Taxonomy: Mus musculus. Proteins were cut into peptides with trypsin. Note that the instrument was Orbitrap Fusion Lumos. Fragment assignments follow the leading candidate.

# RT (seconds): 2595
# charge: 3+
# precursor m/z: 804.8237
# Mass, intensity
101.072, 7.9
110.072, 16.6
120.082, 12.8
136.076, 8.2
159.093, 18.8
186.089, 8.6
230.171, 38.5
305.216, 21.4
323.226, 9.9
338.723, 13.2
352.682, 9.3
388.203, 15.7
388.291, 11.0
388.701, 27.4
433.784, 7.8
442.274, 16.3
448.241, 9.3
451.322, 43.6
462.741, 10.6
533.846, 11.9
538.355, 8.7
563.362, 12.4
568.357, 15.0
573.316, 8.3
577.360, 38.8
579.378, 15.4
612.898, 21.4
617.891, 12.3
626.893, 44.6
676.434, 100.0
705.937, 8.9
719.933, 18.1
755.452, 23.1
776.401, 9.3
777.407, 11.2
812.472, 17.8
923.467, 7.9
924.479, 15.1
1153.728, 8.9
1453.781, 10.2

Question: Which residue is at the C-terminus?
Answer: K (lysine).

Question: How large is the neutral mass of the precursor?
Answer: The neutral mass is 2411.449 Da, from (m/z − 1.00728) × 3.

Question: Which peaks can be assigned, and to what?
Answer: y(1)+ at 451.322 | y(2)+ at 579.378 | y(3)+ at 676.434 | y(3)++ at 338.723 | b(2)++ at 433.784 | b(4)++ at 533.846 | b(5)++ at 577.360 | b(6)++ at 626.893 | b(7)++ at 719.933 | b(8)++ at 755.452 | b(9)++ at 812.472 | b(5)-H2O++ at 568.357 | b(6)-H2O++ at 617.891 | int AN at 186.089 | imm Q at 101.072 | imm W at 159.093 | cleaved tag at 305.216

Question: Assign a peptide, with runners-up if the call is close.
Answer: (tmtpro)-K(tmtpro)EISSVWANLPQK(tmtpro)
Match confidence: confident
Other candidates: none in contention

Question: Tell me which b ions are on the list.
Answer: b2, b4, b5, b6, b7, b8 and b9.